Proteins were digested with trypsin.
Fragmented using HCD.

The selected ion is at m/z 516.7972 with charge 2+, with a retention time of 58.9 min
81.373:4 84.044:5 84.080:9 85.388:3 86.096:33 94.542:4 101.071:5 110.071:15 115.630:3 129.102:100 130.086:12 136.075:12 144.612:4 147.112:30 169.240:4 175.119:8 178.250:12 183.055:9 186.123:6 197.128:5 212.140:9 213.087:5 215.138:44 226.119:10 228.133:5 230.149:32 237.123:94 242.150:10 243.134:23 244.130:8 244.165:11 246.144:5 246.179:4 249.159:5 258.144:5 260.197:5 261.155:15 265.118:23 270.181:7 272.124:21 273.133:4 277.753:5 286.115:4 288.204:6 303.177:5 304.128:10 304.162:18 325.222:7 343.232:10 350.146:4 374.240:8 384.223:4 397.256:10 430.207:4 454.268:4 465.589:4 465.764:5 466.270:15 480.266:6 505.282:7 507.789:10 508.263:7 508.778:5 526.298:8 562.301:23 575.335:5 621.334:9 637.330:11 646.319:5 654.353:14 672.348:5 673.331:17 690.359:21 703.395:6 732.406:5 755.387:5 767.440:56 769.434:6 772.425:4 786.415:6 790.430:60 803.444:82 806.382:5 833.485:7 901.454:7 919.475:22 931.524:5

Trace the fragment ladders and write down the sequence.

Precursor (2+) at m/z 516.7972: neutral mass 1031.580 Da.

Here is the y series, read from the C-terminus and starting from water plus a proton (19.018):
y1 147.112: +128.094 = K
y2 261.155: +114.043 = N
y3 374.240: +113.085 = L/I
y4 505.282: +131.042 = M
y5 562.301: +57.019 = G
y6 690.359: +128.058 = Q
y7 803.444: +113.085 = L/I
From the end of the y ladder to the whole peptide (MH+): 229.14 = a mass that would fit K + T

b series, read from the N-terminus, beginning at a proton (1.007):
b2 230.149: +229.142 = a mass that would fit K + T
b3 343.232: +113.083 = L/I

From these steps alone: [229.142 Da]LQGMLNK. Any L could be I.

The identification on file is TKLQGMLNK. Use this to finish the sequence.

Gap 229.142 -> TK (229.143)
Its calculated mass is 1031.580 Da, and the precursor gives 1031.580.

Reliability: 99%
Peaks accounted for:
immonium Q-NH3 84.044
immonium K-NH3 84.080
immonium L/I 86.096
immonium Q 101.071
y1-H2O 129.102
y1-NH3 130.086
y1 147.112
b2-H2O 212.140
b2 230.149
y2-NH3 244.130
y2 261.155
b3-H2O 325.222
b3 343.232
y3 374.240
b4-NH3 454.268
y8 2+ 466.270
y4 505.282
precursor-H2O 2+ 507.789
y5 562.301
y6-NH3 673.331
y6 690.359
y7-NH3 786.415
y7 803.444
Likely interfering peptide: TYLQEHIK, charge 2, m/z 516.28; its peaks: y2 260.197, b2 265.118, y3 397.256, y4 526.298, y5 654.353, y6 767.440